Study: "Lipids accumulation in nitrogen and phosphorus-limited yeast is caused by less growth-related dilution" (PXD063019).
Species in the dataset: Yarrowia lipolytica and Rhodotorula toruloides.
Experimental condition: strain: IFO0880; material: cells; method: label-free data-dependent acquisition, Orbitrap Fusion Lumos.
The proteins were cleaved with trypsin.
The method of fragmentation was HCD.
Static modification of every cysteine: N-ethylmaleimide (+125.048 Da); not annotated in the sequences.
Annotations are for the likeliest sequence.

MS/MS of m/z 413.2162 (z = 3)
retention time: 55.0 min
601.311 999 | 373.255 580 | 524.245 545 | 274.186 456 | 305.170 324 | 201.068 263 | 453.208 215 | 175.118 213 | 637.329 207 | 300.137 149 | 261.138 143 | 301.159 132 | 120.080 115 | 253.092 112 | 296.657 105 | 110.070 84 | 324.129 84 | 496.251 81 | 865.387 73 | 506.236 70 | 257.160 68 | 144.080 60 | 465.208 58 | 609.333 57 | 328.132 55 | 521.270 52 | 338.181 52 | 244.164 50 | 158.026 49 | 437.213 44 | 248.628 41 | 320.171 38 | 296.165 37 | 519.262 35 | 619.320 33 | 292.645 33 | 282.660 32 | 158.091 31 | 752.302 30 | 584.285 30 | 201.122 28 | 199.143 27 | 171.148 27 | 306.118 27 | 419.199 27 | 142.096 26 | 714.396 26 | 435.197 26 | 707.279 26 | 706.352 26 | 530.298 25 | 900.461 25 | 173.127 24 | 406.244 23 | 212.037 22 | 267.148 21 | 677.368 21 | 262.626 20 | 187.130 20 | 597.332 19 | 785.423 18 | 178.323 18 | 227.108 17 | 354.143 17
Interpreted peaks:
y1 +R: 175.118
y2 +V: 274.186
y3 +V: 373.255
y3++: 187.130
y4 +C: 601.311
y4++: 301.159
y5 +L: 714.396
y7 +DA: 900.461
y8++ +H: 519.262
b2 +SL: 201.122
b3 +H: 338.181
b4 +D: 453.208
b4++: 227.108
b5 +A: 524.245
b5++: 262.626
b6 +L: 637.329
b7 +C: 865.387
y1-NH3: 158.091
y2-NH3: 257.160
y4-NH3: 584.285
y4-NH3++: 292.645
b3-H2O: 320.171
b4-H2O: 435.197
b5-H2O: 506.236
b6-H2O: 619.320
a2: 173.127
a5: 496.251
a6: 609.333
int VV-CO: 171.148
int VV: 199.143
int HD: 253.092
int CV-CO: 300.137
int HDA: 324.129
int CV: 328.132
int LHDA: 437.213
immonium H: 110.070
Best candidate: SLHDALCVVR
P(correct): 0.99
Molecular formula: C53H88N16O16S; Calculated monoisotopic mass: 1236.6285 Da; Precursor error: -1.4 ppm; Explained intensity: 74%; Order taken from the database: S1-L2